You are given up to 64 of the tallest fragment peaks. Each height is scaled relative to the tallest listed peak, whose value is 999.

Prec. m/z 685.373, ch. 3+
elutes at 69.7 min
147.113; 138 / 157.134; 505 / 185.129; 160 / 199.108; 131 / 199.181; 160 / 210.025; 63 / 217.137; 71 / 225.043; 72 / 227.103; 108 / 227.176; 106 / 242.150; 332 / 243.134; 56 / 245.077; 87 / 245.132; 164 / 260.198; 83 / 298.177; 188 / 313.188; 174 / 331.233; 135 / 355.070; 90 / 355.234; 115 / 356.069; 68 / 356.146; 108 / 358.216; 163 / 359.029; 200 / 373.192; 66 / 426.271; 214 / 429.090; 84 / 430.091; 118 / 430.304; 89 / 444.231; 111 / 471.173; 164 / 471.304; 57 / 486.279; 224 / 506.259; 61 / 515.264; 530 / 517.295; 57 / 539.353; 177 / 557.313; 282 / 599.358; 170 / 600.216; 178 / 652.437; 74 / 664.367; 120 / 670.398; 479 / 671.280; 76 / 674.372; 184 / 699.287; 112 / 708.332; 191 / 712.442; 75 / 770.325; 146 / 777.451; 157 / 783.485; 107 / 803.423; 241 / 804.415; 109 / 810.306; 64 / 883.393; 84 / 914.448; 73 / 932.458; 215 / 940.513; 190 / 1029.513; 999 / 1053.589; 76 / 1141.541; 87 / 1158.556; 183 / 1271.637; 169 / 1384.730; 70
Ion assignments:
147.113 y1
157.134 a2
185.129 b2
199.108 int. EP-CO
199.181 int. IL-CO
217.137 int. LM-CO
227.103 int. EP
227.176 int. IL
242.150 b3
243.134 int. IE
245.077 int. ED
245.132 int. LM
260.198 y2
313.188 b4
331.233 y3
355.234 int. IGAI
356.146 int. EPE
358.216 int. ILM
426.271 b5
430.304 y4
471.173 int. PEED
471.304 int. ILMI
506.259 y9-H2O^2+
515.264 y9^2+
539.353 b6
600.216 int. PEEDE
670.398 b7
674.372 y6
699.287 int. PEEDEV
783.485 b8
803.423 y7
914.448 y8-H2O
932.458 y8
1029.513 y9
1141.541 y10-NH3
1158.556 y10
1271.637 y11
1384.730 y12
Possible identities:
1. AIGAILMIIEPEEDEVALK - 99%
Elemental formula: C92H156N20O30S
Monoisotopic mass: 2053.1017 Da
Backbone bonds with an ion: 16 of 18
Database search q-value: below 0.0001
From protein: Importin N-terminal domain-containing protein (FUG_LOCUS511625, A0A2H3HRP9)
Location: 185-203
Organism: Gibberella zeae
Measured neutral mass: 2053.097 Da

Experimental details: Sample from Fusarium graminearum. The study characterises heat shock-induced stress granule-like structures in the wheat pathogen Fusarium graminearum, using purification followed by RNA-seq and proteomics. Proteins in the stress granule-enriched fraction were compared with whole-cell lysate under heat shock to find putative stress granule components, such as the mRNA export factor FgYra1. Conditions of this sample: extract: stress granule-enriched fraction. Digestion: trypsin. The spectra were recorded on Q Exactive.